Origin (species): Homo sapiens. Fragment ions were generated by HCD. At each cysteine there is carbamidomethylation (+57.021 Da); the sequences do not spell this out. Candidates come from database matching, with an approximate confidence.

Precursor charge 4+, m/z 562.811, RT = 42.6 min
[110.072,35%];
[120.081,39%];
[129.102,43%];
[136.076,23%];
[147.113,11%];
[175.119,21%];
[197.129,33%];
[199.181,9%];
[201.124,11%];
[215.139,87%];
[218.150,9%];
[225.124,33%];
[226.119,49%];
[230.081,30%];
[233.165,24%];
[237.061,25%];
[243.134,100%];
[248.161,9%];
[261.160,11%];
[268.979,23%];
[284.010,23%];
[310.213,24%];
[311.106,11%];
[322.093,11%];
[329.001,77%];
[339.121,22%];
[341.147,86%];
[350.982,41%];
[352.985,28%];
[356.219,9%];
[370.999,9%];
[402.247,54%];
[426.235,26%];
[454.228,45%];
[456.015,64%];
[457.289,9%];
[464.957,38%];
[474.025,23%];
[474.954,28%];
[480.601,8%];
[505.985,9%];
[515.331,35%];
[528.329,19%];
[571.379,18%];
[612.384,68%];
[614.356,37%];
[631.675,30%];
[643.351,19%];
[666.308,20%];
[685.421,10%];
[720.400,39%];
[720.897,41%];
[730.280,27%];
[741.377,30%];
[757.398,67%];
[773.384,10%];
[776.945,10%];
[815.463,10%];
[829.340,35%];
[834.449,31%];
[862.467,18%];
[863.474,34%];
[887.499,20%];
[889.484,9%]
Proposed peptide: Q[Deamidated]LIPQDIPDGHRAPPPLVQR (high)
Modifications: deamidation on Q1
Molecular formula: C100H162N30O29
Theoretical neutral mass: 2247.2124 Da
Intensity explained: 43%
Cleavages seen: 10 of 19
From protein: Protein FAM117B (FAM117B, Q6P1L5)
Position in protein: 366-385
Species: Homo sapiens
Measured neutral mass: 2247.215 Da
Order taken from the database: Q1-L2, P4-Q5, P8-D9, G10-P15, V18-Q19
Matched peaks: 175.119 = y1 | 402.247 = y3 | 515.331 = y4 | 612.384 = y5 | 614.356 = y11^2+ | 720.400 = y13^2+ | 480.601 = y13^3+ | 776.945 = y14^2+ | 834.449 = y15^2+ | 631.675 = y17^3+ | 243.134 = b2 | 356.219 = b3 | 225.124 = b2-H2O | 215.139 = a2 | 310.213 = int(PLV) | 341.147 = int(PQD) | 454.228 = int(IPQD) | 666.308 = int(PQDIPD) | 110.072 = imm. H | 720.897 = y13^2+ isotope